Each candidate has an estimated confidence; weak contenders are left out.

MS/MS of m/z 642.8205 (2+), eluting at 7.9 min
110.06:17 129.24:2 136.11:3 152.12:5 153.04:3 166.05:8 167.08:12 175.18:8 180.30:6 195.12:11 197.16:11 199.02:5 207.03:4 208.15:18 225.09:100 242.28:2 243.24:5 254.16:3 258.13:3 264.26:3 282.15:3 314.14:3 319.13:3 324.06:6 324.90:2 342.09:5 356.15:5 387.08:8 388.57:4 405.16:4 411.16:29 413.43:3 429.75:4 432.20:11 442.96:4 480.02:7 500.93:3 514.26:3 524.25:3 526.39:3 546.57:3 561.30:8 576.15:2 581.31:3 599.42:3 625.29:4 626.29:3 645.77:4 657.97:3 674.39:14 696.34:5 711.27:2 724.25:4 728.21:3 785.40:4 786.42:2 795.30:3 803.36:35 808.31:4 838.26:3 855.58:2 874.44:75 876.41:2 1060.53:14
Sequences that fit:
1) SHWAELEISGR - near certain, 99%
Mods: none
Molecular formula: C56H85N17O18
Calculated monoisotopic mass: 1283.6258 Da
Mass error: +0.5 ppm
Explained intensity: 63%
Cleavages seen: 8 of 10
Residues whose order the peaks leave open: S1-H2, S9-G10
Identified fragments:
110.06 → H immonium
175.18 → y1
197.16 → a2
207.03 → b2-18
225.09 → b2
319.13 → y3
411.16 → b3
432.20 → y4
561.30 → y5
674.39 → y6
696.34 → a6
724.25 → b6
785.40 → y7-18
803.36 → y7
874.44 → y8
1060.53 → y9

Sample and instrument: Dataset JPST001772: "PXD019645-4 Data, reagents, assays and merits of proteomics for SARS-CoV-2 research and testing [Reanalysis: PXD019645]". Cleaved with trypsin. Instrument: Orbitrap Fusion Lumos. MS2 resolution: low (0.5 m/z tolerance).